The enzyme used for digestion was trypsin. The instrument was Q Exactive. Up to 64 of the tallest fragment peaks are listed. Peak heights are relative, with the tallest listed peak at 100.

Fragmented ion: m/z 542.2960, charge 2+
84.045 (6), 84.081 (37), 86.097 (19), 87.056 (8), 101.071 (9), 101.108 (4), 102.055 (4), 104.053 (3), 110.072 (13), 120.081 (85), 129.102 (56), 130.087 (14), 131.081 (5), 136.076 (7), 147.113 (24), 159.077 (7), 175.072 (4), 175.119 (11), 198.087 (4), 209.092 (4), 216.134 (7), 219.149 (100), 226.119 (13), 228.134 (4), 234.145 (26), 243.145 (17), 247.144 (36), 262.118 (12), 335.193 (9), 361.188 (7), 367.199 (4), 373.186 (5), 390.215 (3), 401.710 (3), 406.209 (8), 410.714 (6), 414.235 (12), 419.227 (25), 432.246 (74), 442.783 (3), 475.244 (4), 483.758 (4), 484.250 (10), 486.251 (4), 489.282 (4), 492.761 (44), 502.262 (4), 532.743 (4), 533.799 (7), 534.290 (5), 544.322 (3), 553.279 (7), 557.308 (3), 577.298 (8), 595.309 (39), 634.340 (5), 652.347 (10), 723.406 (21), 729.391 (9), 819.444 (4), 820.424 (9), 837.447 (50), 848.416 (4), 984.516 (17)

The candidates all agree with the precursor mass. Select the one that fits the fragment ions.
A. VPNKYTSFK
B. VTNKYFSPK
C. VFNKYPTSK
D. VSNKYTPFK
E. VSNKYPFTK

VFNKYPTSK, candidate C.

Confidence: 99%
Matched peaks: y1 147.113, y2 234.145, y3 335.193, y4 432.246, y5 595.309, y6 723.406, y7 837.447, y7++ 419.227, y8 984.516, y8++ 492.761, b2 247.144, b3 361.188, b4 489.282, b5 652.347, y1-H2O 129.102, y1-NH3 130.087, y2-H2O 216.134, y4-H2O 414.235, y5-H2O 577.298, y7-H2O 819.444, y7-NH3 820.424, y7-NH3++ 410.714, y8-H2O++ 483.758, y8-NH3++ 484.250, b5-H2O 634.340, a2 219.149, internal NK 243.145, internal FN 262.118, internal FNK 390.215, internal NKY 406.209, internal FNKY 553.279, imm K-NH3 84.081, imm N 87.056, imm K 101.108, imm F 120.081, imm Y 136.076